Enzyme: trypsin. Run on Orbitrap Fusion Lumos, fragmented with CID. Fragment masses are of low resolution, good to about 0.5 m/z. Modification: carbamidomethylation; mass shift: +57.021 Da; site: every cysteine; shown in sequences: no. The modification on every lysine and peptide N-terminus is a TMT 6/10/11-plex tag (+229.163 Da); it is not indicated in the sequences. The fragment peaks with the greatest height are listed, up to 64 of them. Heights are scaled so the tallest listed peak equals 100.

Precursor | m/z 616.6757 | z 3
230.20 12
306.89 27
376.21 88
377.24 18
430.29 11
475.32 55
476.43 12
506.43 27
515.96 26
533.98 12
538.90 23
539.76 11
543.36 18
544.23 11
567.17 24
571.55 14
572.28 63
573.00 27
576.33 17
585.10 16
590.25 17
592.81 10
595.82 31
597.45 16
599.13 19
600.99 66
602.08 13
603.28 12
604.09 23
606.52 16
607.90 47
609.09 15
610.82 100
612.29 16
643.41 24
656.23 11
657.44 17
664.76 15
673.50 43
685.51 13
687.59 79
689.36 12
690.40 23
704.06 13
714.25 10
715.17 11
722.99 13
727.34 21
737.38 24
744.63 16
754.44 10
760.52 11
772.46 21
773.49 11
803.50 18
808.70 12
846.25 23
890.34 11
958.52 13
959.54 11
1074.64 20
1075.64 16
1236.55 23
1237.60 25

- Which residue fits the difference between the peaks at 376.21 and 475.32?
  Here the gap is 99.11, a match for valine (V) with its residue mass of 99.07.

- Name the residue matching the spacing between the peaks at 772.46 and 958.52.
  It works out to 186.06, which fits tryptophan (W) (residue mass 186.08).

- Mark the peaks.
  306.89,y3++
376.21,y1
377.24,y1 isotope
475.32,y2
476.43,y2 isotope
538.90,y6++
612.29,y3
685.51,b4
687.59,b9++
704.06,y9++
727.34,y4
754.44,b5-H2O
760.52,y10++
772.46,b5
773.49,b5 isotope
890.34,y5
958.52,b6
1236.55,b8

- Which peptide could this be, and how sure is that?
  VLWGSWYDHVK
Probability correct: 99%

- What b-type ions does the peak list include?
  b4, b5, b6, b8 and b9.